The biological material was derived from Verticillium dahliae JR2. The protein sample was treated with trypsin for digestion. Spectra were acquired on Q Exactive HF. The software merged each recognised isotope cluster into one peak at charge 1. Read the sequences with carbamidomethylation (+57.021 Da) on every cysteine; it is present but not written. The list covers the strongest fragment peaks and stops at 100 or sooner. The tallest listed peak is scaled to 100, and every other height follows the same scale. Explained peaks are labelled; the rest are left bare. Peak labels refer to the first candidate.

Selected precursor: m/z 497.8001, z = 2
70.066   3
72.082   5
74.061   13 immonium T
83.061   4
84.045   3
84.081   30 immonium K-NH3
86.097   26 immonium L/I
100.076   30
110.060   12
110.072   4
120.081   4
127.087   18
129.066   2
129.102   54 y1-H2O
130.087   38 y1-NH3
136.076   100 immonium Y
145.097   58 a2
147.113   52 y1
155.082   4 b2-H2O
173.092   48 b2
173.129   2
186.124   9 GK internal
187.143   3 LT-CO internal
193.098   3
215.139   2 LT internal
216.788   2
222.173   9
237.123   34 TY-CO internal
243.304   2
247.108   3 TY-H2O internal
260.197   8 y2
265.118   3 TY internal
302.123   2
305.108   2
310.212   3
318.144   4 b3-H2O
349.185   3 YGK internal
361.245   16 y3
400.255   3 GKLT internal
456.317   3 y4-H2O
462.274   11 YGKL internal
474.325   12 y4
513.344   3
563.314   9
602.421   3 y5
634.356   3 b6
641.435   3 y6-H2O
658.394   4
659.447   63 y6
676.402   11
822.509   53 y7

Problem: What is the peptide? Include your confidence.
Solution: ATYGKLTLK (prob. 99%)